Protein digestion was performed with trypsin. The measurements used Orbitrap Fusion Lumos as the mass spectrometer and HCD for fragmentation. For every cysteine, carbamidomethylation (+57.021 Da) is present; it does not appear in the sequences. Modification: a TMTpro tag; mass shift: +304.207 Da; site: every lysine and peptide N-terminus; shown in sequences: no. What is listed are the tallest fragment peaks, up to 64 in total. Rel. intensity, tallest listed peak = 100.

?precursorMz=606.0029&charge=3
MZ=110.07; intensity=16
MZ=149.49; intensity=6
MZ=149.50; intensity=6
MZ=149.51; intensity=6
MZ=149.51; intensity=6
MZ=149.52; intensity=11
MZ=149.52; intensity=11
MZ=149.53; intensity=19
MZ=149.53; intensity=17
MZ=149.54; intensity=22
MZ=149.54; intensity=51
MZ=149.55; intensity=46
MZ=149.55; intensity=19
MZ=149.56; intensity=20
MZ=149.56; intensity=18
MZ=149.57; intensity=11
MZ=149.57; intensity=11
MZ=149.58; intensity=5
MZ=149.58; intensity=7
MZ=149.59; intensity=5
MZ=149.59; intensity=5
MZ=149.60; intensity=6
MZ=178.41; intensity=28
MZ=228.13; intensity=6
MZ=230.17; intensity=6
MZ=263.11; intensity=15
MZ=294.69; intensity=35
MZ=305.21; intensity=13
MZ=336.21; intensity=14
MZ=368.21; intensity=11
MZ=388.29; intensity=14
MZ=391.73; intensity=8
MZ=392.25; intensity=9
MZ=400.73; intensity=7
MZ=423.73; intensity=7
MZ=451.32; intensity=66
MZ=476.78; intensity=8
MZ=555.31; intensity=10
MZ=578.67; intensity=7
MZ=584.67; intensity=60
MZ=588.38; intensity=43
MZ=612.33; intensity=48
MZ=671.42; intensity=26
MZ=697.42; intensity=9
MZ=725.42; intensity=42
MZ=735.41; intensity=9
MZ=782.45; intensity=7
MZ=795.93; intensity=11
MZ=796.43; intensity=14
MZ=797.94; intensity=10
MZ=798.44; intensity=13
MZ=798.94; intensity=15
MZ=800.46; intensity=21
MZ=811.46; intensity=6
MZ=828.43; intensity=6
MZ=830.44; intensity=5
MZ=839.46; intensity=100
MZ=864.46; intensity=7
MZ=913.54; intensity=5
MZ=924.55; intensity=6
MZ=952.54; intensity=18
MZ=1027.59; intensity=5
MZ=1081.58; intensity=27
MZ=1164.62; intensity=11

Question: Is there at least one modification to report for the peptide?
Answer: Yes, it is modified: oxidation on M8.

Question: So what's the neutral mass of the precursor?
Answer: A neutral mass of 1814.987 Da follows from (m/z − 1.00728) × 3.

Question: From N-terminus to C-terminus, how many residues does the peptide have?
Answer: 10 residues long.

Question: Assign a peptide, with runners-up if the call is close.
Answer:
* SYGLNIEM[+15.9949]HK (0.99)

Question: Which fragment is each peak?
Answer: 110.07: Imm-H; 228.13: internal-LN; 294.69: y2^2+; 305.21: intact tag; 336.21: y3-CH4SO^2+; 368.21: y3^2+; 392.25: b1; 423.73: y4-H2O^2+; 451.32: y1; 555.31: b2; 584.67: precursor-CH4SO^3+; 588.38: y2; 612.33: b3; 671.42: y3-CH4SO; 697.42: a4; 725.42: b4; 735.41: y3; 800.46: y4-CH4SO; 811.46: a5; 839.46: b5; 864.46: y4; 913.54: y5-CH4SO; 924.55: a6; 952.54: b6; 1027.59: y6-CH4SO; 1081.58: b7; 1164.62: b8-CH4SO

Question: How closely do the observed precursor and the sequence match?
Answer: That is an error of +1.2 ppm, since the calculated m/z is 606.0021.

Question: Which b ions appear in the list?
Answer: b1, b2, b3, b4, b5, b6 and b7.